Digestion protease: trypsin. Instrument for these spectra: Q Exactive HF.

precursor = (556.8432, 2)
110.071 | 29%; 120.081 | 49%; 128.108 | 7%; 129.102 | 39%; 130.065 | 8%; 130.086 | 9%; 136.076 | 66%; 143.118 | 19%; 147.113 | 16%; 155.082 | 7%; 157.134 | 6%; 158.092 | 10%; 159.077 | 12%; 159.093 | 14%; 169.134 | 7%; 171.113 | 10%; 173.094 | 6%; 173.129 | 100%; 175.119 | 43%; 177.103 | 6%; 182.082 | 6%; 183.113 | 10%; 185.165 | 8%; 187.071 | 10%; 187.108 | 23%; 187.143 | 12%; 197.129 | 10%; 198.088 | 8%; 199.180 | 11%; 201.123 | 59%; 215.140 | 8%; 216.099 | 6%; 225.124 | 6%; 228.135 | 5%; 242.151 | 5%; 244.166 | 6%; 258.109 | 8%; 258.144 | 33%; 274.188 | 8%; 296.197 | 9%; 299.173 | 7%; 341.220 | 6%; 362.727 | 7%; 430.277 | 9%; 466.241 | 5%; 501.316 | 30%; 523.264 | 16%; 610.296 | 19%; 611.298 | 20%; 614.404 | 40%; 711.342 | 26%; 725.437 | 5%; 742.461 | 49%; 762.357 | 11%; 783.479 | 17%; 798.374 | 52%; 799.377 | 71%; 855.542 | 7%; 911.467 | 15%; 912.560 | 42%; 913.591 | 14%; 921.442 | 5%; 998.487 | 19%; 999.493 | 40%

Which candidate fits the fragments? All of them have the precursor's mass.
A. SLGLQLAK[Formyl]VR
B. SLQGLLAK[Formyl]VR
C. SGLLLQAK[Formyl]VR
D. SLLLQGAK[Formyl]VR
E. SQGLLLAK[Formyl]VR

Option A, SLGLQLAK[Formyl]VR. Count the b and y ions that match: 10 for A, 7 for B, 7 for C, 6 for D and 6 for E.

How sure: 90%
Peak assignments: y1-NH3 at 158.09; a2 at 173.13; y1 at 175.12; b2-H2O at 183.11; b2 at 201.12; b3 at 258.14; y2 at 274.19; internal-GLQ at 299.17; internal-LAK[Formyl] at 341.22; y3 at 430.28; y4 at 501.32; y5 at 614.40; y6-NH3 at 725.44; y6 at 742.46; y7 at 855.54; y8 at 912.56